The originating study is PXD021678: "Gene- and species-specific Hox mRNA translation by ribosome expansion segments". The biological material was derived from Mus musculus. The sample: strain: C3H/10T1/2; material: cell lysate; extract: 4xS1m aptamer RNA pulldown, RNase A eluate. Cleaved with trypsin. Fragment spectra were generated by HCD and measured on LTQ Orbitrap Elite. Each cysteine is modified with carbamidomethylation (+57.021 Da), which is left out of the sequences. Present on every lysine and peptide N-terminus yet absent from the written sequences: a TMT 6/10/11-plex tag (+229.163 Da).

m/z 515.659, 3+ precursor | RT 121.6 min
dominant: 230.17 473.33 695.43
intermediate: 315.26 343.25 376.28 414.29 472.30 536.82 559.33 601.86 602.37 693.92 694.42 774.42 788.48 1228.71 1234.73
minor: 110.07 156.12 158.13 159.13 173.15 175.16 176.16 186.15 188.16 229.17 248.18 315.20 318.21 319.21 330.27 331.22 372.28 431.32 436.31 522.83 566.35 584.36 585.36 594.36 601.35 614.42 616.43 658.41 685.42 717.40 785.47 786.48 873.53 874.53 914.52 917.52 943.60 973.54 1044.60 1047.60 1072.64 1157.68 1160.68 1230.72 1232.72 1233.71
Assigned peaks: y1 +K 376.28, y2 +P 473.33, y3 +E 602.37, y4 +D 717.40, y5 +G 774.42, y6++ +K 566.35, y7++ +A 601.86, b1 +L 343.25, b2 +A 414.29, b5 +KGD 943.60, b5++ 472.30, b6 +E 1072.64, b6++ 536.82, b7++ +P 585.36, y3-H2O 584.36, a1 315.26, int. AKGD 601.35, cleaved tag 230.17
Assignment: LAKGDEPK
Estimated confidence: 0.99
Modifications: only the fixed ones
Monoisotopic mass: 1543.9542 Da
Backbone bonds with an ion: 7 of 7
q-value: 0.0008
Order taken from the database: none